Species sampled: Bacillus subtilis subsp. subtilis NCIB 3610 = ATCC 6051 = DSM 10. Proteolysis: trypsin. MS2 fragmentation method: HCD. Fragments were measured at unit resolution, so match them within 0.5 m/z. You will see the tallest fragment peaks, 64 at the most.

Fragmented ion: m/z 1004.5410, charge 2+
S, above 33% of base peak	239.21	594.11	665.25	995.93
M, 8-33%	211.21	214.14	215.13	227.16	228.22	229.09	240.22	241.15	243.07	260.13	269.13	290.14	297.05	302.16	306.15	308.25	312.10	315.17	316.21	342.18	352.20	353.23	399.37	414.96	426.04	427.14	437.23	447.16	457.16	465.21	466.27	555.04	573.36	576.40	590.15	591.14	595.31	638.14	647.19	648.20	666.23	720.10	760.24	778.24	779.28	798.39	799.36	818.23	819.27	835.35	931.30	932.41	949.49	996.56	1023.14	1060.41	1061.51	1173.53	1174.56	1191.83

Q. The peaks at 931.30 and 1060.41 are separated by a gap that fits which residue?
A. The gap comes to 129.11. The residue that fits is glutamate (E), residue mass 129.04.

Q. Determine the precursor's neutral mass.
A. 2007.067 Da, the result of (m/z minus 1.00728) times 2.

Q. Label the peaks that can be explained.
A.
590.15 → y_5
818.23 → y_7 +VE
931.30 → y_8 +I
1060.41 → y_9 +E
1173.53 → y_10 +I
239.21 → b_2 +HT
352.20 → b_3 +L
465.21 → b_4 +L
594.11 → b_5 +E
665.25 → b_6 +A
778.24 → b_7 +L
835.35 → b_8 +G
447.16 → b_4-H2O
647.19 → b_6-H2O
760.24 → b_7-H2O
437.23 → a_4
595.31 → b_5 isotope
779.28 → b_7 isotope
1174.56 → y_10 isotope

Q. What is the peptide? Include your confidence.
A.
1) HTLLEALGIEIVENTAER (0.99)

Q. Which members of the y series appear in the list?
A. y5, y7, y8, y9 and y10.

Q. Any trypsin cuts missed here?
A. No missed sites.